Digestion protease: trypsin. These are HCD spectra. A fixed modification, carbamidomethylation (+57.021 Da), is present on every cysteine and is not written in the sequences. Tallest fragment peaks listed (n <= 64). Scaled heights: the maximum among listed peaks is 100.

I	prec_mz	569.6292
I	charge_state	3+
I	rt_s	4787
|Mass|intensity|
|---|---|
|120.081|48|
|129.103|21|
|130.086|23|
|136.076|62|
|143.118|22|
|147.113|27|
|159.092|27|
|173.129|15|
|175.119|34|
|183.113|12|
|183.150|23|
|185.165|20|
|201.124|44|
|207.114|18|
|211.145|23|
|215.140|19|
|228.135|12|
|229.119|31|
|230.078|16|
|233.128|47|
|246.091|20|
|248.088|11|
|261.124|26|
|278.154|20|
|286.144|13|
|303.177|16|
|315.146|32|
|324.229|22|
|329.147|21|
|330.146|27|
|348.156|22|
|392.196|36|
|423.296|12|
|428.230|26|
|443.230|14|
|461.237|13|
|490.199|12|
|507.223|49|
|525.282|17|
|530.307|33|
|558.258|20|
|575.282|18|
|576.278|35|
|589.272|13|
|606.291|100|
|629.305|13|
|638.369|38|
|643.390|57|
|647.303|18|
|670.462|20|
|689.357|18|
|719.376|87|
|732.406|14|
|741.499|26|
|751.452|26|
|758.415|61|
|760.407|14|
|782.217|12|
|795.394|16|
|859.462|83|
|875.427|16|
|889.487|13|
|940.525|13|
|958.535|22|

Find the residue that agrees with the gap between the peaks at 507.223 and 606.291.
The residue matching the gap of 99.068 is valine (V), residue mass 99.068.

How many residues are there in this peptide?
Residue count: 15.

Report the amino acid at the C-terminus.
K, that is, lysine.

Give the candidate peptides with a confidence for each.
IDPYSLEGILVDNMK
Estimated probability: 99%
Runners-up: -

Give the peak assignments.
606.291: y5+
719.376: y6+
136.076: imm. Y
507.223: y4+
201.124: a2+
392.196: y3+
229.119: b2+
330.146: int PYS-H2O
147.113: y1+
261.124: y2-NH3+
130.086: y1-NH3+
348.156: int PYS
329.147: int VDN
129.103: y1-H2O+
278.154: y2+
558.258: b5-H2O+
689.357: b6+
647.303: int PYSLEG
875.427: b8+
889.487: y8+
461.237: y12+++
589.272: y5-NH3+
490.199: y4-NH3+
Probable co-eluting peptide: WQLPILVTDLNIQR/3 at m/z 570.33, with y1+ 175.119, y2+ 303.177, b2+ 315.146, b3+ 428.230, b4+ 525.282, y4+ 530.307, b5+ 638.369, y5+ 643.390, b6+ 751.452, y6+ 758.415, y7+ 859.462, y8+ 958.535